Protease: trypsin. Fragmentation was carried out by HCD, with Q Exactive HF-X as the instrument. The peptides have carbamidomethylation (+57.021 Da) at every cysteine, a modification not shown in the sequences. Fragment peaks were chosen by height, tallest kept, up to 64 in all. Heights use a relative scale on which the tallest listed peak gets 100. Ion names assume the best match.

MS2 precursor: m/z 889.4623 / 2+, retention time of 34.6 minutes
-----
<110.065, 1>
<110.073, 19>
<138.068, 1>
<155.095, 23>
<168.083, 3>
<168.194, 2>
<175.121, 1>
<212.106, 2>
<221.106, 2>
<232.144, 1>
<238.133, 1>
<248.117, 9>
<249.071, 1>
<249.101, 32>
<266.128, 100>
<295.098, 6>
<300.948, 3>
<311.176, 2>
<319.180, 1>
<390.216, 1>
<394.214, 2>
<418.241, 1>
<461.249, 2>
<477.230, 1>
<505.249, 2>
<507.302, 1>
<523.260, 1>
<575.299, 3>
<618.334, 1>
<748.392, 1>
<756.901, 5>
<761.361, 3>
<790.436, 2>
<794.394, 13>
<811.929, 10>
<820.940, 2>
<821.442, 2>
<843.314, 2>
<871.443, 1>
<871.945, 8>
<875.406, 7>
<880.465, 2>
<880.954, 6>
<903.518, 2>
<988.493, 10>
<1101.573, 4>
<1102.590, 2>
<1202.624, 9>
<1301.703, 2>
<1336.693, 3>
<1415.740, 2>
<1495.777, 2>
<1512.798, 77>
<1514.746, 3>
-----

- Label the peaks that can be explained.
  - y1, 175.121
- y2, 232.144
- y3, 319.180
- y4, 390.216
- y5, 461.249
- y6, 575.299
- y8, 761.361
- y9, 875.406
- y10, 988.493
- y11, 1101.573
- y12, 1202.624
- y13, 1301.703
- y14, 1415.740
- y15, 1512.798
- y15++, 756.901
- y16++, 820.940
- b2, 266.128
- b4, 477.230
- b7, 790.436
- b8, 903.518
- y15-NH3, 1495.777
- y15-NH3++, 748.392
- y16-H2O++, 811.929
- b2-H2O, 248.117
- b2-NH3, 249.101
- a2, 238.133
- prec-H2O++, 880.465
- prec-NH3++, 880.954
- internal PN, 212.106
- internal PNV, 311.176
- imm(H), 110.073
- y16++ isotope, 821.442

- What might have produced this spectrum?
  {"HQPNVTIINGENAASGR": "very high, 99%"}